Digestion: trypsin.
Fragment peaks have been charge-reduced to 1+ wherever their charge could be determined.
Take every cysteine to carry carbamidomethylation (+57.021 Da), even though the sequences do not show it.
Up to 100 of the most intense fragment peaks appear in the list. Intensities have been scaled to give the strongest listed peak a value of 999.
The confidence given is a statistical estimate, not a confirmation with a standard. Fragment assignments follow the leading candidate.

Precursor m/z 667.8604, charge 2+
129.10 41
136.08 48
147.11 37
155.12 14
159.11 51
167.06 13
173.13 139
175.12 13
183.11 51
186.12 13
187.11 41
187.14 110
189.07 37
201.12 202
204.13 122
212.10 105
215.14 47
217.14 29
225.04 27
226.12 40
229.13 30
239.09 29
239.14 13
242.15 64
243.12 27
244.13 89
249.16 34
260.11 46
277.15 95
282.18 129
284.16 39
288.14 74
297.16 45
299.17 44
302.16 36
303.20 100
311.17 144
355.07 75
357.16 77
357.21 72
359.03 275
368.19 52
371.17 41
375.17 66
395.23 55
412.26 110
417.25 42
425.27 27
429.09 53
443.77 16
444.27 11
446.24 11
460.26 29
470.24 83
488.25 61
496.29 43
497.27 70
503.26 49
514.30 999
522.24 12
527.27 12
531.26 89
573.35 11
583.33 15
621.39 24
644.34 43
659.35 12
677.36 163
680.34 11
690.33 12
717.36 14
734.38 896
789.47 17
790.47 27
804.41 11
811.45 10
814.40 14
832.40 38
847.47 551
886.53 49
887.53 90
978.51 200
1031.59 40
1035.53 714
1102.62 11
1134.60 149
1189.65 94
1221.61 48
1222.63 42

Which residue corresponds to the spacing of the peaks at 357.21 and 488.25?
With a residue mass of 131.04, methionine (M) matches the gap of 131.04.

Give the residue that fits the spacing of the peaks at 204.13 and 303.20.
The gap amounts to 99.07; the matching residue is valine (V) at residue mass 99.07.

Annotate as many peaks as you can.
y1 +K 147.11, y2 +G 204.13, y3 +V 303.20, y4 +N 417.25, y5 +P 514.30, y6 +Y 677.36, y7 +G 734.38, y8 +I 847.47, y9 +M 978.51, y10 +G 1035.53, y11 +V 1134.60, b2 +LS 201.12, b4 +VG 357.21, b5 +M 488.25, y1-H2O 129.10, y2-H2O 186.12, y2-NH3 187.11, y5-NH3 497.27, y7-NH3 717.36, b2-H2O 183.11, b3-H2O 282.18, b5-H2O 470.24, b6-H2O 583.33, a2 173.13, a5 460.26, precursor-NH3²⁺ 659.35, int GM 189.07, int PN 212.10, int SVG-H2O 226.12, int SVG 244.13, int VGM 288.14, int GMI 302.16, int PNV 311.17, int SVGM 375.17, immonium Y 136.08

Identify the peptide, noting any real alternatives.
LSVGMIGYPNVGK (secure)

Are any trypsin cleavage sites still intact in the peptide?
The peptide contains none.

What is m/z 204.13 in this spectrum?
At m/z 204.13: y2, corresponding to the last 2 residues (GK), charge 1+.

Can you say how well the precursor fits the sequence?
m/z calculated: 667.8605. Resulting error: -0.1 ppm.

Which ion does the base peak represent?
At m/z 514.30: y5, corresponding to the last 5 residues (PNVGK), charge 1+.